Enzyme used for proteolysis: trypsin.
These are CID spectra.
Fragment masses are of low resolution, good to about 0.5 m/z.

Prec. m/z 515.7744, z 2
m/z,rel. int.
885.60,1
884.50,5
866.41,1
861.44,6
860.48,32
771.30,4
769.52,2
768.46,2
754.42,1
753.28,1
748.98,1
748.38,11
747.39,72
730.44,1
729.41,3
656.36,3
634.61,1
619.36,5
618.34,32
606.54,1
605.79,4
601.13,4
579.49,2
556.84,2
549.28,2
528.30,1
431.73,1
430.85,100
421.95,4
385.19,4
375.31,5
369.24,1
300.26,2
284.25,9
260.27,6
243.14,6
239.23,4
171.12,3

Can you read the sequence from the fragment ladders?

The precursor ion (m/z 515.7744, charge 2+) has a neutral mass of 1029.534 Da.

y ladder from the C-terminus, baseline water + proton = 19.018:
y2 260.27: +241.25 = a gap consistent with K/Q + L/I
y3 375.31: +115.04 = D
y5 618.34: +243.03 = a gap consistent with D + K/Q, or E + N, or G + W, or R + S
y6 747.39: +129.05 = E
y7 860.48: +113.09 = L/I
Last y ion to whole peptide (MH+): 170.06 = a gap consistent with A + V, or G + L/I

b ladder, starting at 1.007 for a proton, read from the N-terminus:
b2 171.12: +170.11 = a gap consistent with A + V, or G + L/I
b3 284.25: +113.13 = L/I
b5 528.30: +244.05 = a gap consistent with D + E, or F + P, or L/I + M, or M(+15.99) + P
b6 656.36: +128.06 = K/Q
b7 771.30: +114.94 = D
b8 884.50: +113.20 = L/I
From the last b ion up to MH+ less water: 128.03 = K/Q

The complement of y 618.34 lies 115.09 from b 528.30: D

Result: (170.11 Da)LED(K/Q)DL(K/Q), incomplete where a mass is shown. Each L may be isoleucine.

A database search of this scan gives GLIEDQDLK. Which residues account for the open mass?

170.11 Da is GL, whose residues add up to 170.106.
Peptide mass: 1029.534 Da (calculated).

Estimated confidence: confident, 99%
Annotated peaks: 171.12 b2 | 260.27 y2 | 284.25 b3 | 375.31 y3 | 385.19 a4 | 430.85 y7++ | 528.30 b5 | 618.34 y5 | 619.36 y5 M+1 | 656.36 b6 | 729.41 y6-H2O | 747.39 y6 | 748.38 y6 M+1 | 771.30 b7 | 860.48 y7 | 861.44 y7 M+1 | 884.50 b8 | 885.60 b8 M+1